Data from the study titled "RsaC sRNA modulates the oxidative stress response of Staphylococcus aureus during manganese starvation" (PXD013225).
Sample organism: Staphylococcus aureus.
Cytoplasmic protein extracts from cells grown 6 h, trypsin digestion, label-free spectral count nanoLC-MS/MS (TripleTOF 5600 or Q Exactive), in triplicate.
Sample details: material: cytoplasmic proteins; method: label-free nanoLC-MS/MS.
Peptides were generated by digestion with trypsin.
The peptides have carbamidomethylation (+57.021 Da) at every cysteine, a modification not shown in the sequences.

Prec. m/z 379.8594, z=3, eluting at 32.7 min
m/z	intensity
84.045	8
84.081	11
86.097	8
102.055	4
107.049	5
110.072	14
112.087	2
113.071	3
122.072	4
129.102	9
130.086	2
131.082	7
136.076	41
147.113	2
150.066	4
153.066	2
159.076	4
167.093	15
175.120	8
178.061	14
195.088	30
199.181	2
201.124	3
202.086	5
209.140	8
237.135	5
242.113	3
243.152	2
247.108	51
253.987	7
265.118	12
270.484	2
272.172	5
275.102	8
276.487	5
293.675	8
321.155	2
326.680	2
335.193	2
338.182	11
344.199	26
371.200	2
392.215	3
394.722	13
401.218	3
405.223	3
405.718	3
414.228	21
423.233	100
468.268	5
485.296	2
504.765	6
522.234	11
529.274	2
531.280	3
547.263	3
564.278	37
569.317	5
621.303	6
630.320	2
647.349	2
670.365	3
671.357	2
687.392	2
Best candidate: EYGTTTGRPR
Assignment confidence: secure, 99%
Mods: none
Molecular formula: C47H76N16O17
Precursor error: -0.9 ppm
Share of listed intensity explained: 49%
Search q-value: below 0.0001
Protein: Adenylosuccinate synthetase (purA, P65884)
Protein positions: 295-304
Organism: Staphylococcus aureus
Measured neutral mass: 1136.556 Da
Order not shown by the fragments: G7-R8
Interpreted peaks: [(175.120, "y1+"), (272.172, "y2+"), (485.296, "y4+"), (243.152, "y4++"), (293.675, "y5++"), (687.392, "y6+"), (344.199, "y6++"), (394.722, "y7++"), (423.233, "y8++"), (504.765, "y9++"), (468.268, "y4-NH3+"), (569.317, "y5-NH3+"), (670.365, "y6-NH3+"), (335.193, "y6-H2O++"), (414.228, "y8-H2O++"), (275.102, "b2-H2O+"), (102.055, "a1+"), (265.118, "a2+"), (131.082, "internal-GT-CO"), (159.076, "internal-GT"), (84.045, "imm(E-H2O)"), (112.087, "imm(R-NH3)"), (136.076, "imm(Y)")]